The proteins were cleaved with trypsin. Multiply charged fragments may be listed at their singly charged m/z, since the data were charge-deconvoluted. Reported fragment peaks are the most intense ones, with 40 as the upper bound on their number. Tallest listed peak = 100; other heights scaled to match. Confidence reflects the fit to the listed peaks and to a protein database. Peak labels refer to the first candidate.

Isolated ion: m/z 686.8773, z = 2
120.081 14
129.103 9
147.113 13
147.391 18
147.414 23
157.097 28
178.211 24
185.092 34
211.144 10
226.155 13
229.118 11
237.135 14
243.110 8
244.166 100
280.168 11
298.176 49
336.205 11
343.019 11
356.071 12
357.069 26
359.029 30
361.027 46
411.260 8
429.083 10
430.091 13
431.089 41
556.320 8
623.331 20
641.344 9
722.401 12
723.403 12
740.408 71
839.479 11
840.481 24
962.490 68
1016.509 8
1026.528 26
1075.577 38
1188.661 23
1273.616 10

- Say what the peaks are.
  m/z 147.11: y1
m/z 244.17: y2
m/z 962.49: y8
m/z 1075.58: y9
m/z 1188.66: y10
m/z 185.09: b2
m/z 298.18: b3
m/z 411.26: b4
m/z 1016.51: b9
m/z 129.10: y1-H2O
m/z 226.16: y2-H2O
m/z 280.17: b3-H2O
m/z 157.10: a2
m/z 211.14: int. PL
m/z 243.11: int. NQ
m/z 120.08: imm F

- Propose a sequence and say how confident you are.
  SPLLNQSFEIPK
Confidence: 0.99
Lower-ranked matches: nothing close

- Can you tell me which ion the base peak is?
  Peak m/z 244.166 -> y2: the last 2 residues (PK), charge 1+.